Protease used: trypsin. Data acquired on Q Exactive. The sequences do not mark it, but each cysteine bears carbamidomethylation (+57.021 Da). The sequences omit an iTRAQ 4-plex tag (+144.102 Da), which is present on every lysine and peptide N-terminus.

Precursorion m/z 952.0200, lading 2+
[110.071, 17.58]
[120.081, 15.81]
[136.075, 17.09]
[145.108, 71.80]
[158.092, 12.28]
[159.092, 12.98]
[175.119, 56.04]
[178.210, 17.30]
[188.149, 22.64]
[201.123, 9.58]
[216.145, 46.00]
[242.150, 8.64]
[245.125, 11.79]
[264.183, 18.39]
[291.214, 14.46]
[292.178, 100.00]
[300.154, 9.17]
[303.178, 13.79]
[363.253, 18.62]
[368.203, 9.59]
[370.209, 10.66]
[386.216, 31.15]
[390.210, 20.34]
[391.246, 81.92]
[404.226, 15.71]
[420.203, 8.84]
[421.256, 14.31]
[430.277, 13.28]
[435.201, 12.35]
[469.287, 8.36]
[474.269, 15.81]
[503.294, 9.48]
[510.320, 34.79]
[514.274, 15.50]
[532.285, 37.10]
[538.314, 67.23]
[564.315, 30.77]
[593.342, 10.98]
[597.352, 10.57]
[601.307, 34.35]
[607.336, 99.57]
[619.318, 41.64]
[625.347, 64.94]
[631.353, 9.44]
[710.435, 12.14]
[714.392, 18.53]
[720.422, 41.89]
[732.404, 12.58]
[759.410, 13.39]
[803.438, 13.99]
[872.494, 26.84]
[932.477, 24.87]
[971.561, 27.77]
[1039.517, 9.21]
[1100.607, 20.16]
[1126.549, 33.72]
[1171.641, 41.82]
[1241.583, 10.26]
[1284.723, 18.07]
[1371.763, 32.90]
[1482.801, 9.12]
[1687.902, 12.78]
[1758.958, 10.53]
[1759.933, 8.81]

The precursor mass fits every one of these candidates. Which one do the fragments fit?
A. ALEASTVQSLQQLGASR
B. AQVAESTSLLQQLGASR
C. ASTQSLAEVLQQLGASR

ASTQSLAEVLQQLGASR, choice C. b and y ions matched in the spectrum: 8 for A, 8 for B and 20 for C.

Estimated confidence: 99%
Fragment ions:
175.119  y1
390.210  y4
503.294  y5
631.353  y6
759.410  y7
872.494  y8
971.561  y9
1100.607  y10
1171.641  y11
1284.723  y12
1371.763  y13
1687.902  y16
216.145  b1
303.178  b2
404.226  b3
532.285  b4
619.318  b5
732.404  b6
803.438  b7
932.477  b8
158.092  y1-17
245.125  y2-17
1482.801  y14-17
386.216  b3-18
514.274  b4-18
601.307  b5-18
714.392  b6-18
188.149  a1
201.123  internal-SL
242.150  internal-LQ
300.154  internal-AEV
370.209  internal-LQQ
145.108  intact tag